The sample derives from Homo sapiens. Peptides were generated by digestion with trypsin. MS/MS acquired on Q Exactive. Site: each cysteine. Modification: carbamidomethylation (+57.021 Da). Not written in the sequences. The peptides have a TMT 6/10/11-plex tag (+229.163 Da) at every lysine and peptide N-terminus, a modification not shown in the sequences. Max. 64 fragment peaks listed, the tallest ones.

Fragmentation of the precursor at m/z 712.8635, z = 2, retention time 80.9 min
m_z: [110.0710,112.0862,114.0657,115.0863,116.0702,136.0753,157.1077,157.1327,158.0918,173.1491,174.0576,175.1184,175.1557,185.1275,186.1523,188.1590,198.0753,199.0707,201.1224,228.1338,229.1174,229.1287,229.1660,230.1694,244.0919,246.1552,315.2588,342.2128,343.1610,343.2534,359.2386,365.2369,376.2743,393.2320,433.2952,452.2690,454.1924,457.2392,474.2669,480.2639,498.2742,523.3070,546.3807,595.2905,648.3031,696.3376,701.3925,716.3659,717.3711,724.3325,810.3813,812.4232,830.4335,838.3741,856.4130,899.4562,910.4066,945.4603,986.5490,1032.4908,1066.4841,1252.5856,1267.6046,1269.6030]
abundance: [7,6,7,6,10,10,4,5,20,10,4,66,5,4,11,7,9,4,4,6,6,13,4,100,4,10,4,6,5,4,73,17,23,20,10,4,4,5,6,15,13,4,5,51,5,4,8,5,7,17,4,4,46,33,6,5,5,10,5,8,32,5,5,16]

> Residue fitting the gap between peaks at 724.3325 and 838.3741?
The peaks are 114.0416 apart, matching asparagine (N) with residue mass 114.0429.

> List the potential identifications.
YSN[Deamidated]ENLDLAR, 0.99

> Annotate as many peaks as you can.
Imm-R-NH3: 112.0862
Imm-Y: 136.0753
y1-H2O: 157.1077
LA-CO internal: 157.1327
y1-NH3: 158.0918
y1: 175.1184
LA internal: 185.1275
LD-CO internal: 201.1224
NL internal: 228.1338
LD internal: 229.1174
y2-NH3: 229.1287
cleaved tag: 230.1694
EN internal: 244.0919
y2: 246.1552
y3-NH3: 342.2128
NLD internal: 343.1610
y3: 359.2386
a1: 365.2369
b1: 393.2320
a2: 452.2690
y4-NH3: 457.2392
y4: 474.2669
b2: 480.2639
b3: 595.2905
a4: 696.3376
y6: 701.3925
b4: 724.3325
a5: 810.3813
y7-H2O: 812.4232
y7: 830.4335
b5: 838.3741
y8: 945.4603
y9: 1032.4908
b7: 1066.4841

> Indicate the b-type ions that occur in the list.
b1, b2, b3, b4, b5 and b7.

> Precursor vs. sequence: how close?
We calculate m/z 712.8646, so the error is -1.5 ppm.